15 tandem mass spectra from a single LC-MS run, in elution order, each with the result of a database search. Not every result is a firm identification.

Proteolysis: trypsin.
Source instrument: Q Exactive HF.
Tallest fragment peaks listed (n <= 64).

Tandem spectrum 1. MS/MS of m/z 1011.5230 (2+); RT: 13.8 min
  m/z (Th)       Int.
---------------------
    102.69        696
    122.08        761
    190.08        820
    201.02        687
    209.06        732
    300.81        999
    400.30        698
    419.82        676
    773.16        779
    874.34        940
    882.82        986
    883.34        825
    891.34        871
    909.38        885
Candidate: unassigned

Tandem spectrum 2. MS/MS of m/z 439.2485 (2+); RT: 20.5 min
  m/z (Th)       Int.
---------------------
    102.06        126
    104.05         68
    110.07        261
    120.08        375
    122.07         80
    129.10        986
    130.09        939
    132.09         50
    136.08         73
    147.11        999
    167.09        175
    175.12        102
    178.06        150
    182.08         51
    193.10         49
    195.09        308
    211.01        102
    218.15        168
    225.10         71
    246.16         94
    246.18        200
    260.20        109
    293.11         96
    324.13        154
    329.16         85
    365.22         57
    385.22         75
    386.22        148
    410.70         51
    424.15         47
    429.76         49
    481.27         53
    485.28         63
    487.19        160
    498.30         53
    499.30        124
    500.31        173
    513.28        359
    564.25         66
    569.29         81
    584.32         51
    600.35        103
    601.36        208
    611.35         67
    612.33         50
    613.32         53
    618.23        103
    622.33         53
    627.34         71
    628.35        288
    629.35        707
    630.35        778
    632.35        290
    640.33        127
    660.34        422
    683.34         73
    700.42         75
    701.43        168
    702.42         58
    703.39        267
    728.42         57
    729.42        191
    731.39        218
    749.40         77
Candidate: GRDIAFAK 35% or GRDLAFAK 20%
These differ only by I and L, which have the same mass.
Fragment annotation for the leading candidate:
ion	m/z
y1	147.11
y1-H2O	129.10
y1-NH3	130.09
b6	660.34
immonium F	120.08
b5	513.28
a6	632.35
a7	703.39
b7	731.39
y2	218.15
b3	329.16
internal-RDI	385.22
a5	485.28
y3	365.22
Further peaks fit a co-eluting peptide: GHEYMLK/2 at m/z 439.22, with b2 195.09, y2 260.20, b3 324.13, b4 487.19, b5 618.23, y5 683.34

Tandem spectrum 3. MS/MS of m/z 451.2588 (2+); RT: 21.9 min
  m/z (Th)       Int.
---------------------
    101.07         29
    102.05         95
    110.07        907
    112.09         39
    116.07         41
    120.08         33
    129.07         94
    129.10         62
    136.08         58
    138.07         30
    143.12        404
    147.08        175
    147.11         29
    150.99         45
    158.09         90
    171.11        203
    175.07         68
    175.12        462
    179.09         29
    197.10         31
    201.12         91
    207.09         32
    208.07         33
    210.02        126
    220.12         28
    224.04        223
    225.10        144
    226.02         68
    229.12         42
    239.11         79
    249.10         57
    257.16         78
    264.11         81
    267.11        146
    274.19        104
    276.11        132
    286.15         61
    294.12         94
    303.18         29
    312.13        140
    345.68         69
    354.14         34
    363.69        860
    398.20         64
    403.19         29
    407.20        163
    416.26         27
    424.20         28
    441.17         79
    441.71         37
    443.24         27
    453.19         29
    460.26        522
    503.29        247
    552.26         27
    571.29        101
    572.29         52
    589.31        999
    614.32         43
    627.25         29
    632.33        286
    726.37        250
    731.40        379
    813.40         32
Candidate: AVVESIQR 95%
Fragment annotation:
ion	m/z
y1	175.12
a2	143.12
y6	731.40
y5	632.33
y4	503.29
b2	171.11
immonium E	102.05
y1-NH3	158.09
y2-NH3	286.15
y5-H2O	614.32
immonium R-NH3	112.09
y2	303.18
immonium Q	101.07
y3	416.26

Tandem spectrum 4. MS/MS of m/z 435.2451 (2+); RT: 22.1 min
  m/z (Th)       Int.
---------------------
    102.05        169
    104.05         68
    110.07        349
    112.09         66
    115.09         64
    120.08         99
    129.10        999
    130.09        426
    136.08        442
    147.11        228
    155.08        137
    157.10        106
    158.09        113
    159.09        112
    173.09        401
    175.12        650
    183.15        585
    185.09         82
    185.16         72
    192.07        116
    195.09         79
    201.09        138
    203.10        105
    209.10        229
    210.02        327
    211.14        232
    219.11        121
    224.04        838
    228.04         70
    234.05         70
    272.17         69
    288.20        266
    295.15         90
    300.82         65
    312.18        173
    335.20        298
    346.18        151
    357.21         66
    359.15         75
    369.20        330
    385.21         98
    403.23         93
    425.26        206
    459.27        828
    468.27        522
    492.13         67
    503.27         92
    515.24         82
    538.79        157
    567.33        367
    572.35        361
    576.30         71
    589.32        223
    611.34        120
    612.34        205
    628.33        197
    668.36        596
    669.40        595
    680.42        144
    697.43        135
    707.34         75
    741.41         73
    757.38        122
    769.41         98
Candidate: AEPIINGR 85%
Fragment annotation:
ion	m/z
y4	459.27
y1	175.12
y6	669.40
a2	173.09
y5	572.35
y6^2	335.20
immonium E	102.05
y3	346.18
b2	201.09
y1-NH3	158.09
immonium R-NH3	112.09

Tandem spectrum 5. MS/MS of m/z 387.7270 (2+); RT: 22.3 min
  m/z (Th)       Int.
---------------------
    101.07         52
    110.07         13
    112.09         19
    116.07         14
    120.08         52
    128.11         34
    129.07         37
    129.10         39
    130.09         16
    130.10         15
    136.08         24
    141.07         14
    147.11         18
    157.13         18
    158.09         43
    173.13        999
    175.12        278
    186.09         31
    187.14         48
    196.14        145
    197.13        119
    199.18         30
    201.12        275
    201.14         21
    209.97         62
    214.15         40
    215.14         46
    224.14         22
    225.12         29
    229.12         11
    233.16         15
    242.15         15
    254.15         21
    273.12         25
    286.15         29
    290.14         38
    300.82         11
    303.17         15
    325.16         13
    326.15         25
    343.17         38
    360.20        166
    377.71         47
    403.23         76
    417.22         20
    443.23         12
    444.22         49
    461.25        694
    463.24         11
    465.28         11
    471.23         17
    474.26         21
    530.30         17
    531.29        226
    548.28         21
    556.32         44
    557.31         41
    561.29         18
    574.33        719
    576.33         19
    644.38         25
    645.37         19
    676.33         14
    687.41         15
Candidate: SLITGQR 98%
Fragment annotation:
ion	m/z
a2	173.13
y5	574.33
y4	461.25
y1	175.12
b2	201.12
y3	360.20
internal-IT-H2O	197.13
immonium Q	101.07
y4-NH3	444.22
internal-IT-CO	187.14
internal-IT	215.14
y5-H2O	556.32
y1-NH3	158.09
y5-NH3	557.31
y3-NH3	343.17
internal-GQ	186.09
y2-NH3	286.15
immonium R-NH3	112.09
y6	687.41
y2	303.17
y4-H2O	443.23

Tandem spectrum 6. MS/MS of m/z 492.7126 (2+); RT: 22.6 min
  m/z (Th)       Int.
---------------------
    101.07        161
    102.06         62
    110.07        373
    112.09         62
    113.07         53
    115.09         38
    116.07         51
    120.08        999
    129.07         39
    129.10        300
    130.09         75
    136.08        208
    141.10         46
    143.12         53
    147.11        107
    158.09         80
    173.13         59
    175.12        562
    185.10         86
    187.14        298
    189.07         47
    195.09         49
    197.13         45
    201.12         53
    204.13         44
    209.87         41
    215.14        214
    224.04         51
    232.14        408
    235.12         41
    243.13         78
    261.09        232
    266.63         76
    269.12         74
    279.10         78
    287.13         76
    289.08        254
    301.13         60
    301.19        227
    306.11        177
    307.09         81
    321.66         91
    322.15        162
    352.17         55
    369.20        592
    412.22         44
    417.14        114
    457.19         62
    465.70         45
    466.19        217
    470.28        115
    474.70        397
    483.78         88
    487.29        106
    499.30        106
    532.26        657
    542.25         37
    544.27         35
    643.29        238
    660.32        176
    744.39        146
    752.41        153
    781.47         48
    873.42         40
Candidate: no confident match

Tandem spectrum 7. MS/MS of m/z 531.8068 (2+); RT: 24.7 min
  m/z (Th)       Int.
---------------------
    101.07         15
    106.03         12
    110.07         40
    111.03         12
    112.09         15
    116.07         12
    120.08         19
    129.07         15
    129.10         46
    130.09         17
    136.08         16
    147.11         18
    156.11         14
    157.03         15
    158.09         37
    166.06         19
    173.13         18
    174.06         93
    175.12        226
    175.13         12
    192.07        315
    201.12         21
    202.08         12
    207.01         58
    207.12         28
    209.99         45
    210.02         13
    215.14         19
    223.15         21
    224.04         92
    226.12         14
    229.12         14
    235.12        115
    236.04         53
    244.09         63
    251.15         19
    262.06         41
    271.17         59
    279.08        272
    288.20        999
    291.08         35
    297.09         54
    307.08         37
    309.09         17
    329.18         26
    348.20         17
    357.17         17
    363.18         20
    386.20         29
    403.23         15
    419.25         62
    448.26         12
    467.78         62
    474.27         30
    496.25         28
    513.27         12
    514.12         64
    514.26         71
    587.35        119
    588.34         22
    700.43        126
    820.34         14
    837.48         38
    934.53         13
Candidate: none found

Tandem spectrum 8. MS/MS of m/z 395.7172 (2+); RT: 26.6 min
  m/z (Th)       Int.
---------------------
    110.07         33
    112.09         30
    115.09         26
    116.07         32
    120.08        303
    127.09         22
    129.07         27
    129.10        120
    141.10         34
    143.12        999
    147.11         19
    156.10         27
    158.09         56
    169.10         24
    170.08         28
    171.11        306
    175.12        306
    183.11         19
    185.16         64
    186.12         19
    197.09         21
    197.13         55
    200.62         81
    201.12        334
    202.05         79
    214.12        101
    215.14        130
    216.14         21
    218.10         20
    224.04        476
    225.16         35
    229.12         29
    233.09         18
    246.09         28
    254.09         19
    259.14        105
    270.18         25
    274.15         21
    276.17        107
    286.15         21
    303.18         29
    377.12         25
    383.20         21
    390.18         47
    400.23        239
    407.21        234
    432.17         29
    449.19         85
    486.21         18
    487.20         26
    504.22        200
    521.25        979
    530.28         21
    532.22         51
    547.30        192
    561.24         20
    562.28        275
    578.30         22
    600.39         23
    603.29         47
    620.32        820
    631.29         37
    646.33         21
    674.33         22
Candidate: GLVNMTR 90%
Fragment annotation:
ion	m/z
a2	143.12
y4	521.25
y5	620.32
y1	175.12
b2	171.11
y3	407.21
y4-NH3	504.22
y2	276.17
y2-NH3	259.14
internal-VN	214.12
y1-NH3	158.09
y5-NH3	603.29
y3-NH3	390.18
immonium R-NH3	112.09
internal-NM	246.09
b3	270.18
internal-NM-CO	218.10
internal-VN-CO	186.12
internal-MT	233.09

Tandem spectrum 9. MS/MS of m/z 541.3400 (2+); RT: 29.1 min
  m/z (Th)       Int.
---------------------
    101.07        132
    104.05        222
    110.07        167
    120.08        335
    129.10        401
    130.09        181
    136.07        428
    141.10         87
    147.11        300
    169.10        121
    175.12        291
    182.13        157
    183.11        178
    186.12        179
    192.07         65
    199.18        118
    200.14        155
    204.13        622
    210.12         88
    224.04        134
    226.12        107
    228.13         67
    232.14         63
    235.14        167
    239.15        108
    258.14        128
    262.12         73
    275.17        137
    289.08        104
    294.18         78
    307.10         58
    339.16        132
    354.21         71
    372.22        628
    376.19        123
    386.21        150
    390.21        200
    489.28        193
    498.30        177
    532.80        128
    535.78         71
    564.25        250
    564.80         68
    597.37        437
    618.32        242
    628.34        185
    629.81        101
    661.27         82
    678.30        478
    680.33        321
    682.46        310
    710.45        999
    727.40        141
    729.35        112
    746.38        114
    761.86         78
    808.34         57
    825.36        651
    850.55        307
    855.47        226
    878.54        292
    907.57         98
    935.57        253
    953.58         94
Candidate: VRLEVLPAGK 90%
Fragment annotation:
ion	m/z
b6	710.45
y4	372.22
y2	204.13
b5	597.37
y1-H2O	129.10
a6	682.46
a8	850.55
y1	147.11
b8	878.54
b9	935.57
y1-NH3	130.09
y2-H2O	186.12
b4	498.30
y3	275.17
y3-NH3	258.14
b2-NH3	239.15
internal-PAG	226.12
a9	907.57
y4-H2O	354.21
Further peaks fit a co-eluting peptide: QVQVELPNR/2 at m/z 541.80, with y1 175.12, b2 228.13, y3 386.21, y5 628.34, y6 727.40, y7 855.47

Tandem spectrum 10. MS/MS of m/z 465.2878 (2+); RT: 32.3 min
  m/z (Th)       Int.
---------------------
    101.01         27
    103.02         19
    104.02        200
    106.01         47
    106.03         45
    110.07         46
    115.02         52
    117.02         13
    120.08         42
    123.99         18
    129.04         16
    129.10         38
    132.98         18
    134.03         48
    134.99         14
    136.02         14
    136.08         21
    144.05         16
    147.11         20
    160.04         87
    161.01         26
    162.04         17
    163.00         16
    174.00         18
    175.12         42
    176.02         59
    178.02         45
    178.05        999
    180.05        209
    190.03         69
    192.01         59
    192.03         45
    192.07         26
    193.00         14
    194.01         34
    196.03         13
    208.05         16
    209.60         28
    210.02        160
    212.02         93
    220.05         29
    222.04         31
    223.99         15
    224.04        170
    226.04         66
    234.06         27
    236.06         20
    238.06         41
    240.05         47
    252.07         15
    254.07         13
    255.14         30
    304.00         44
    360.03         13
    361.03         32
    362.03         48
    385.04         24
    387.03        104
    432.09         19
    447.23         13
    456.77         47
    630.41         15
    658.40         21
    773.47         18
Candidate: unassigned

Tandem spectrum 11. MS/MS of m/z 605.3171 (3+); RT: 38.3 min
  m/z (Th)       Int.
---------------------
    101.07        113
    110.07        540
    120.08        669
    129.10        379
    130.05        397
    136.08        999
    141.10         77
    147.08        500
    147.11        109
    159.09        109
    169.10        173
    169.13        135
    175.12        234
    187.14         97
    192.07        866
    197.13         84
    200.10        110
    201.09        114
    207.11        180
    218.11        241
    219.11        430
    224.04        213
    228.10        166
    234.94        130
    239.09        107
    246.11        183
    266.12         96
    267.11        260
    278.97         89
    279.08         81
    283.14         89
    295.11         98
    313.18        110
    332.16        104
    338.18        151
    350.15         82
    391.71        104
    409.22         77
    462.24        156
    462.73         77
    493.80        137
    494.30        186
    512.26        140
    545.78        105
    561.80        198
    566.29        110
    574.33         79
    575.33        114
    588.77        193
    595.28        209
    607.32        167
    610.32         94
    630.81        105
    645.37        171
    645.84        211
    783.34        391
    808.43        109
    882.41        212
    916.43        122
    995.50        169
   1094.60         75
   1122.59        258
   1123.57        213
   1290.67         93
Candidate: unassigned
Several fragments fit a peptide of similar m/z: SGTLPVHQIVGMGEAYR/3 at m/z 605.65, with y1 175.12, b3 246.11, y2 338.18, y5 595.28, y7 783.34, y8 882.41, y9 995.50

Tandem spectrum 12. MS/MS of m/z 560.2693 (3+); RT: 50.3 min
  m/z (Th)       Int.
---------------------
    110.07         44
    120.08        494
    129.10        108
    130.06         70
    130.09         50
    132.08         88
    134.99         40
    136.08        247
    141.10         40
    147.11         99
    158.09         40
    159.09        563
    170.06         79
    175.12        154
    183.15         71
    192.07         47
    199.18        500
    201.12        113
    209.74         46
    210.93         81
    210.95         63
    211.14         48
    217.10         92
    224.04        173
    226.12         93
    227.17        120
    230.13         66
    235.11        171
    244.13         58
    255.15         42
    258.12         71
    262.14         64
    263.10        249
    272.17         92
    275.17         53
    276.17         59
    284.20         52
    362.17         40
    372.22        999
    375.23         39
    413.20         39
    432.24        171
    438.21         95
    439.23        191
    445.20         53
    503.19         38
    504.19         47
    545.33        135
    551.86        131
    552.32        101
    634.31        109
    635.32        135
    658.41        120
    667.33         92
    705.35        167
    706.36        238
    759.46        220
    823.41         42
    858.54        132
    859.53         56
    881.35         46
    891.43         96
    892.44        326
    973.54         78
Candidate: unknown
Several fragments fit a peptide of similar m/z: FDVTLLGIDK/2 at m/z 560.82, with y1 147.11, y2 262.14, b2 263.10, b3 362.17, y4 432.24, y5 545.33, y6 658.41, y7 759.46

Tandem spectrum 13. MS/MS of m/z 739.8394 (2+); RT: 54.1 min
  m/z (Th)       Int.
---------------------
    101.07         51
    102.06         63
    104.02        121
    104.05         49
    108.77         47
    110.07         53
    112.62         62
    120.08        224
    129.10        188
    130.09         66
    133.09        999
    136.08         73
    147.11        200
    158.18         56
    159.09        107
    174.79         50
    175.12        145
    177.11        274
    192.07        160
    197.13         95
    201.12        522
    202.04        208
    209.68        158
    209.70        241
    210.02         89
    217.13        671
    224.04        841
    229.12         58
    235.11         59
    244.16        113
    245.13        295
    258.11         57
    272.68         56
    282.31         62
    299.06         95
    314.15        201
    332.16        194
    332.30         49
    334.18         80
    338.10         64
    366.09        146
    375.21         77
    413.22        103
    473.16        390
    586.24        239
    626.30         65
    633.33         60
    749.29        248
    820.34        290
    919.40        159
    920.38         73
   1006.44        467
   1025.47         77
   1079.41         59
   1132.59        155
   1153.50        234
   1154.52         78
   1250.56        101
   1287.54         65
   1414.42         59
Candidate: no peptide assigned

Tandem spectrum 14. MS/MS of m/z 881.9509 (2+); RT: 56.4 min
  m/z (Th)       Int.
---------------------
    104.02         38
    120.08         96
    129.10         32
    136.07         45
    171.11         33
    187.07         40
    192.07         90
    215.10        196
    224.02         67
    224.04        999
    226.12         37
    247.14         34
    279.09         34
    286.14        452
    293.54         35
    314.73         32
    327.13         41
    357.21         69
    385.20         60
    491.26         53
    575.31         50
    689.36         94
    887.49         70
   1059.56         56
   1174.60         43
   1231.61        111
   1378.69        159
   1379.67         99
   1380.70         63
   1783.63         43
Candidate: unassigned

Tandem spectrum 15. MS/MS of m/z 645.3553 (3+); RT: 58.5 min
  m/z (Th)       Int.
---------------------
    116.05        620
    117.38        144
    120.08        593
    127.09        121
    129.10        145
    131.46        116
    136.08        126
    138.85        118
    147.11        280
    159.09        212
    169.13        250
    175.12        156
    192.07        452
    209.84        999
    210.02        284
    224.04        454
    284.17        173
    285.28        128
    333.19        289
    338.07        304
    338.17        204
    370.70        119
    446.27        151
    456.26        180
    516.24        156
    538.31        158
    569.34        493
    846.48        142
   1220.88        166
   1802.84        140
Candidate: not identified